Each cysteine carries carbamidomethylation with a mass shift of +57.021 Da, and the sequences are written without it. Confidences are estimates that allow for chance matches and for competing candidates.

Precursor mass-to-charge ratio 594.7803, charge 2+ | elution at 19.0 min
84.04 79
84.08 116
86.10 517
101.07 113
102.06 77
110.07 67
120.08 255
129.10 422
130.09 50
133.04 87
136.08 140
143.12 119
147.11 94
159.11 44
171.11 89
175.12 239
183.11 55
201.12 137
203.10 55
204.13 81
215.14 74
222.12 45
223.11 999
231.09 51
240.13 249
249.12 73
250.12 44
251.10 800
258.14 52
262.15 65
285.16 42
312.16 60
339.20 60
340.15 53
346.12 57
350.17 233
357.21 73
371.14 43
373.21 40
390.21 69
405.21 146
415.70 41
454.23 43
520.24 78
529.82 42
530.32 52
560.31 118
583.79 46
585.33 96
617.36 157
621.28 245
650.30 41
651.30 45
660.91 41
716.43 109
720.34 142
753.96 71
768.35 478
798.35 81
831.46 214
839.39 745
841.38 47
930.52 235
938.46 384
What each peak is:
y1 +R	175.12
y3 +TE	405.21
y4 +D	520.24
y5 +T	621.28
y6 +F	768.35
y7 +A	839.39
y8 +V	938.46
b2 +SY	251.10
b3 +V	350.17
a2	223.11
int. VA-CO	143.12
int. VA	171.11
int. FT	249.12
int. DTE	346.12
E-H2O immonium	84.04
E immonium	102.06
F immonium	120.08
Y immonium	136.08
Match: SYVAFTDTER
Assignment confidence: 99%
Molecular formula: C52H77N13O19 | Calculated monoisotopic mass: 1187.5459 Da | Bonds covered: 7 of 9 | Observed mass: 1187.546 Da

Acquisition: The sample analysed here came from Homo sapiens. Precursors were fragmented using HCD.